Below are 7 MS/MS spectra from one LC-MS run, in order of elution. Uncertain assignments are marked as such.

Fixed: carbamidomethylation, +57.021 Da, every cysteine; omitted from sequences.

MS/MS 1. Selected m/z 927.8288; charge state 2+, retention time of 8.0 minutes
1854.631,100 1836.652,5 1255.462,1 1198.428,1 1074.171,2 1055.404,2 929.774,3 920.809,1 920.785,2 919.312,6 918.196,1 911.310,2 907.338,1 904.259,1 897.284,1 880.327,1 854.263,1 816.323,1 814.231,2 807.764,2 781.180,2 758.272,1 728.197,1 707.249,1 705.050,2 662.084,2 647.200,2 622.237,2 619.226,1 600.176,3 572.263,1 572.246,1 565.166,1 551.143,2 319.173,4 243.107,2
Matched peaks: 1854.631 is prec, 919.312 is prec-NH3++, 319.173 is y3, 600.176 is b5, 243.107 is b2, 1198.428 is y12, 1255.462 is y13, 880.327 is y8, 619.226 is y5
Possible identities:
1. NQGGY[Phospho]GGSSSSSSY[Phospho]GSGR [80%]
2. something unlisted [20%]

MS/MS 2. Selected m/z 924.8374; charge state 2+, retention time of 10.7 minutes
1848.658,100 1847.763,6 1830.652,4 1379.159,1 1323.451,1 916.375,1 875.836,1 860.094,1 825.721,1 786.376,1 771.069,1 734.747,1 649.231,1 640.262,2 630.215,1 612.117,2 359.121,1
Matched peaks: 1848.658 is prec, 640.262 is b6, 734.747 is b12-NH3++, 875.836 is prec-H3PO4++, 1323.451 is y10
Possible identities:
1. THTGENPY[Phospho]ECSECGK [40%]
2. THTGENPYECS[Phospho]ECGK [15%]
3. something unlisted [45%]
Too few site-determining ions to place the modification firmly.

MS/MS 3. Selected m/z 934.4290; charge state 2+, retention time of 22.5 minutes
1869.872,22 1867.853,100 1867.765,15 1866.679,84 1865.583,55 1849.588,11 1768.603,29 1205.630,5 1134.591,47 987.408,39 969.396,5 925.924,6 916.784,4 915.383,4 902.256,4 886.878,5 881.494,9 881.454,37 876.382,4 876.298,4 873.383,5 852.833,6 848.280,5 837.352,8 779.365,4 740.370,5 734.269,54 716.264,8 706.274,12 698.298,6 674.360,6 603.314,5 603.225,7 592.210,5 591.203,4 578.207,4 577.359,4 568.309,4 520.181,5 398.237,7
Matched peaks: 1867.853 is prec, 734.269 is b7, 1134.591 is y13, 987.408 is b10, 881.454 is y10, 706.274 is a7, 716.264 is b7-H2O, 398.237 is y4, 925.924 is prec-NH3++, 969.396 is b10-H2O, 603.314 is y14++, 1205.630 is y14
Possible identities:
1. MEEESGAPGVPSGNGAPGPK [60%]
2. something unlisted [40%]

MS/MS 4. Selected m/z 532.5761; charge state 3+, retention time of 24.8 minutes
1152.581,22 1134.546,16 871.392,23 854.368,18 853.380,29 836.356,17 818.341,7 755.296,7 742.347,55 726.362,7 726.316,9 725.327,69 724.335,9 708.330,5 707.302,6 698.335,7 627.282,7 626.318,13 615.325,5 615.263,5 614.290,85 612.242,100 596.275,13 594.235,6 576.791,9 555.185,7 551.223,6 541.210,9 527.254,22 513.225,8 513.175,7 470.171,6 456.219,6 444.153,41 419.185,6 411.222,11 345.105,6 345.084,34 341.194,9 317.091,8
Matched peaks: 612.242 is b5, 614.290 is y6, 725.327 is b6, 742.347 is y7, 444.153 is b3, 345.084 is b2, 853.380 is y8-H2O, 871.392 is y8, 527.254 is y5, 854.368 is b7, 836.356 is b7-H2O, 1134.546 is y11-H2O, 596.275 is y6-H2O, 626.318 is y12++, 411.222 is internal-PALE, 724.335 is y7-H2O, 541.210 is b4, 341.194 is y3, 576.791 is y11++, 317.091 is a2, 456.219 is y4, 594.235 is b5-H2O
Possible identities:
1. TY[Phospho]VPALEQSADGHK [99%]
Theoretical neutral mass: 1594.7029 Da
Bond coverage: 10 of 13
Protein's organism: Homo sapiens

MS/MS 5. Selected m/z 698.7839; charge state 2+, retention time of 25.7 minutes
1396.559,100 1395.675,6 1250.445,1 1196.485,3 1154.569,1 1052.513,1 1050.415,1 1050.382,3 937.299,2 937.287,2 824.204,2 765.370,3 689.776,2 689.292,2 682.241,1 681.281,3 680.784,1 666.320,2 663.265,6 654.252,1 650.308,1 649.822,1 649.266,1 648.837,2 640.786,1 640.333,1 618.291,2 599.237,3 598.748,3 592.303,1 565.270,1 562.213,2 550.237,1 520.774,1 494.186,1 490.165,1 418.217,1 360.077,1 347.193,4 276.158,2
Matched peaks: 1396.559 is prec, 663.265 is y9++, 347.193 is y3, 598.748 is y8++, 1196.485 is y8, 1050.382 is b7, 824.204 is b5, 937.287 is b6, 689.776 is prec-H2O++, 276.158 is y2, 1250.445 is b9, 654.252 is y9-H2O++
Possible identities:
1. AEY[Phospho]Y[Phospho]HLLAEK [99%]
Theoretical neutral mass: 1395.5513 Da
Bond coverage: 7 of 9
Protein's organism: Homo sapiens

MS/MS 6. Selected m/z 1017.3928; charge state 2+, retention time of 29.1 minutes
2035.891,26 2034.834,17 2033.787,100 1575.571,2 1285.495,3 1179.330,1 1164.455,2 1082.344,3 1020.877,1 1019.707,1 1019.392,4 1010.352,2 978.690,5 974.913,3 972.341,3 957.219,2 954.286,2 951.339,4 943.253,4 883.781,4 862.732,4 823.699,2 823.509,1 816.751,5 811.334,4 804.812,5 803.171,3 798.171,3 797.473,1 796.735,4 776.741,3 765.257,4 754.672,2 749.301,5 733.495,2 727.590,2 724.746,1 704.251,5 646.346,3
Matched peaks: 2033.787 is prec, 749.301 is b6, 1285.495 is y10
Possible identities:
1. AHFDYDPS[Phospho]DDPYVPCR [30%]
2. AHFDYDPSDDPY[Phospho]VPCR [30%]
3. something unlisted [40%]
Too few site-determining ions to place the modification firmly.

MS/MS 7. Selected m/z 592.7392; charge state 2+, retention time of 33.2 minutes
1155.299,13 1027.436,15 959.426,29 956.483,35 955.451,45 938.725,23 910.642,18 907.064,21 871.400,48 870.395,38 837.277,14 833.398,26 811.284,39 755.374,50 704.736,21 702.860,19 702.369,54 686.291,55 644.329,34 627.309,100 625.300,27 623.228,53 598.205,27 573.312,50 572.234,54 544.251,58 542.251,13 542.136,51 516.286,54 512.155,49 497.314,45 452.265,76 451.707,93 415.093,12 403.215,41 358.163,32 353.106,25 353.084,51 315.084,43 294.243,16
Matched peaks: 627.309 is y5, 755.374 is y7, 870.395 is y8
Possible identities:
1. Y[Phospho]ADGAFADFK [90%]
Theoretical neutral mass: 1183.4587 Da
Bond coverage: 3 of 9
Protein's organism: Homo sapiens

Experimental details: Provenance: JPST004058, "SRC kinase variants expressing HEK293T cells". The sample under study is from Homo sapiens. Sample conditions: strain: HEK293T; material: cell lysate; extract: TiO2 phosphopeptide enrichment. Peptides were produced with trypsin as the protease.